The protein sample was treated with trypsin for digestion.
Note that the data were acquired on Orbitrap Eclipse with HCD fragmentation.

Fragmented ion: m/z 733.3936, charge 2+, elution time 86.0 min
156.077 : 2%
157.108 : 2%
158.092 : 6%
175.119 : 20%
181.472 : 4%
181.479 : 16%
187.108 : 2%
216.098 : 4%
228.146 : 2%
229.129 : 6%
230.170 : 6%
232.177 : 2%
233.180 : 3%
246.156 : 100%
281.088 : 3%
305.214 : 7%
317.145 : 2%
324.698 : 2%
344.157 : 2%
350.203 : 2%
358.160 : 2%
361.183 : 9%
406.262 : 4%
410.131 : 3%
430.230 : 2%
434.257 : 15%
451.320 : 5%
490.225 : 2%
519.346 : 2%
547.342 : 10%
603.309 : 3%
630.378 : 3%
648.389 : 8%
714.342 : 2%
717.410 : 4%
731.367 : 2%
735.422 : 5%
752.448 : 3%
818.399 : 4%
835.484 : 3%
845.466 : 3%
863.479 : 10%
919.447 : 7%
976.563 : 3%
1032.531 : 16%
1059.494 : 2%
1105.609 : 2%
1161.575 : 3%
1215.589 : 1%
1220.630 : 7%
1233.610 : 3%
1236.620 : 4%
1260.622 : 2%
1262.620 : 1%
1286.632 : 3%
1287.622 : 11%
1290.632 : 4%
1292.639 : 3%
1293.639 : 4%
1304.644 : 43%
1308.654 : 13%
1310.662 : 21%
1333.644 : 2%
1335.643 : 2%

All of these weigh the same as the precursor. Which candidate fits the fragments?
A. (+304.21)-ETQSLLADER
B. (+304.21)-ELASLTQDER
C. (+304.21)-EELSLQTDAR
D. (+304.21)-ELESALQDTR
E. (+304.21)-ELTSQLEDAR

E, that is, (+304.21)-ELTSQLEDAR.

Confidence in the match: 0.99
Ions assigned: 246.156 y2; 175.119 y1; 1032.531 y9; 434.257 b1; 863.479 b5; 547.342 b2; 361.183 y3; 648.389 b3; 1220.630 b8; 305.214 whole tag; 919.447 y8; 229.129 y2-NH3; 158.092 y1-NH3; 735.422 b4; 818.399 y7; 406.262 a1; 717.410 b4-H2O; 216.098 int SQ; 603.309 y5; 845.466 b5-H2O; 835.484 a5; 976.563 b6; 630.378 b3-H2O; 344.157 y3-NH3; 430.230 int LTSQ; 731.367 y6; 317.145 int TSQ; 1105.609 b7; 519.346 a2; 490.225 y4; 157.108 y1-H2O; 714.342 y6-NH3; 228.146 y2-H2O; 358.160 int LED